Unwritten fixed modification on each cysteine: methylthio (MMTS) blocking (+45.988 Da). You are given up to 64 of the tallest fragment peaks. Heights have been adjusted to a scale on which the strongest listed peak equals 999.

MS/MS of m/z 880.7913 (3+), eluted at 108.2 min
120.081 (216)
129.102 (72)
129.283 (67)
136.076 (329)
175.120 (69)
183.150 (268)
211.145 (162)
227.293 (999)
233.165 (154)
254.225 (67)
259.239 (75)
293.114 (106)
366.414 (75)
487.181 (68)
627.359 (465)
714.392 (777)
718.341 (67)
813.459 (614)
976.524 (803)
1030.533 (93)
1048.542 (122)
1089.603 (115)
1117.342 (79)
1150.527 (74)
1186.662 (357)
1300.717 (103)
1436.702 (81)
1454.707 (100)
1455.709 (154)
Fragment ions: 120.081 (F immonium), 136.076 (Y immonium), 175.120 (y1), 183.150 (internal PL-CO), 211.145 (internal PL), 233.165 (a2), 293.114 (internal YE), 627.359 (y5), 714.392 (y6), 718.341 (internal PTLYEN), 813.459 (y7), 976.524 (y8), 1030.533 (b11-H2O), 1048.542 (b11), 1089.603 (y9), 1186.662 (y10), 1300.717 (y11), 1436.702 (b14-H2O), 1454.707 (b14), 1455.709 (b14+i)
Candidates, best first:
#1 IFAGSFGGPTLYENPLYVSPNQIR (0.90)
Calculated mass: 2639.3384 Da; Mass error: +5.2 ppm; Bond coverage: 9 of 23; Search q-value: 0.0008; Precursor neutral mass: 2639.352 Da

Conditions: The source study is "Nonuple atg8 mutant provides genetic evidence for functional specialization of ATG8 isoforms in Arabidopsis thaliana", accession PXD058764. The sample was obtained from Arabidopsis thaliana. Conditions of this sample: strain: Col-0; material: seedlings, 7-day-old; extract: streptavidin pull-down of biotinylated proteins, on-bead trypsin digest. Enzymatic digestion was performed using trypsin. Note that the data were acquired on Orbitrap Exploris 480 with HCD fragmentation.